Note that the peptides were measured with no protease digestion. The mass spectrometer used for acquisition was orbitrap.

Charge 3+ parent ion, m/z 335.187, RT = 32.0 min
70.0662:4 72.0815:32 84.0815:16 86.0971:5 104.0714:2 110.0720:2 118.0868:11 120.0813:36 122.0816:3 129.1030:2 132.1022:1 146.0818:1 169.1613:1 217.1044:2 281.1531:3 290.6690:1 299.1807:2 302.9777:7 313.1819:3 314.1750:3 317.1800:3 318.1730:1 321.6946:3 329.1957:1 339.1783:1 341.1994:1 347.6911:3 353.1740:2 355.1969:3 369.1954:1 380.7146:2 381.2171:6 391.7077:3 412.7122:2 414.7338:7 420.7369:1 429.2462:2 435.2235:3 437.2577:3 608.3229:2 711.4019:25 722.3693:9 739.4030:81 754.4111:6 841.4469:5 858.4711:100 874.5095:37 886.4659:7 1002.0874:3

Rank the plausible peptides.
SPRRGANFV, almost certain, 98%

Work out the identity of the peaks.
- y1, 118.0868
- b3, 341.1994
- b6++, 313.1819
- b7, 739.4030
- b8, 886.4659
- b6-NH3, 608.3229
- b7-NH3, 722.3693
- b8-NH3++, 435.2235
- a7, 711.4019
- a8, 858.4711
- imm(P), 70.0662
- imm(V), 72.0815
- imm(F), 120.0813

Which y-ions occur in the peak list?
y1.